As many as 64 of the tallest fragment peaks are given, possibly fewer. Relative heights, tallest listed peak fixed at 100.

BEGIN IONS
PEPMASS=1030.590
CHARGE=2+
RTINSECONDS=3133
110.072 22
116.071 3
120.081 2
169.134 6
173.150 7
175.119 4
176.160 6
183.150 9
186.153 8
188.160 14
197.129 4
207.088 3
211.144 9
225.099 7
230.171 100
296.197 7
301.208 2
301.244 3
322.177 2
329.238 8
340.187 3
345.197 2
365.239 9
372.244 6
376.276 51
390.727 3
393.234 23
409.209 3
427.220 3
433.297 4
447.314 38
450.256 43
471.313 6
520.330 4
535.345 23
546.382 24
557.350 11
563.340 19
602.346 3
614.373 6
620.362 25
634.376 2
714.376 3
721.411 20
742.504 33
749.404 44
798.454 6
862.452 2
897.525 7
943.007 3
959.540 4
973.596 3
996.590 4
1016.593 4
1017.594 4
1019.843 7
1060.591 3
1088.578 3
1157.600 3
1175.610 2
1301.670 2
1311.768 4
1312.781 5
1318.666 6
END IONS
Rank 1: [TMT6plex]-YGIGEPLESE[Methyl]PVVAK[TMT6plex]
ID confidence: fairly high, 90%
Lower-ranked matches: none
Mods: a TMT 6/10/11-plex tag on the N-terminus, methylation on E10 and a TMT 6/10/11-plex tag on K15 | Monoisotopic mass: 2059.1607 Da | Explained intensity: 74% | Bond coverage: 12 of 14 | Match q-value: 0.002 | From protein: Titin (Ttn, A2ASS6) | Location: 28835-28849 | Organism: Mus musculus | Precursor neutral mass: 2059.165 Da | Stretches of unproven order: P6-L7, P11-V12
Annotated peaks:
  230.171 intact tag
  376.276 y1
  749.404 b5
  450.256 b2
  447.314 y2
  742.504 y5
  620.362 b4
  546.382 y3
  393.234 b1
  535.345 a3
  721.411 a5
  563.340 b3
  365.239 a1
  211.144 int(PL)
  183.150 int(PL-CO)
  296.197 int(PVV)
  1318.666 b10
  169.134 int(PV-CO)
  1312.781 y10 M+1
  959.540 b7
  1311.768 y10
  197.129 int(PV)
  1088.578 b8
  340.187 int(EPL)
  1060.591 a8
  427.220 int(PLES)
  1157.600 b9-H2O
  602.346 b4-H2O
  1175.610 b9
  322.177 int(EPL-H2O)

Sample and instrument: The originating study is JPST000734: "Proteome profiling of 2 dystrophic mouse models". Biological source: Mus musculus. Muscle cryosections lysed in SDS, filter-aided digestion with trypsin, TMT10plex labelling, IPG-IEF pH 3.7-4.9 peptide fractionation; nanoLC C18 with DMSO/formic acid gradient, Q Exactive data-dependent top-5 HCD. Conditions of this sample: strain: C57BL/6 background; material: tibialis anterior muscle; health: mixed: healthy and Duchenne muscular dystrophy models; time: 80 weeks of age; multiplexed genotypes: wild type, mdx, mdx52 (3 mice each); fraction: IEF fraction 54. Proteins were proteolysed with trypsin. Note that the data were acquired on Q Exactive with HCD fragmentation.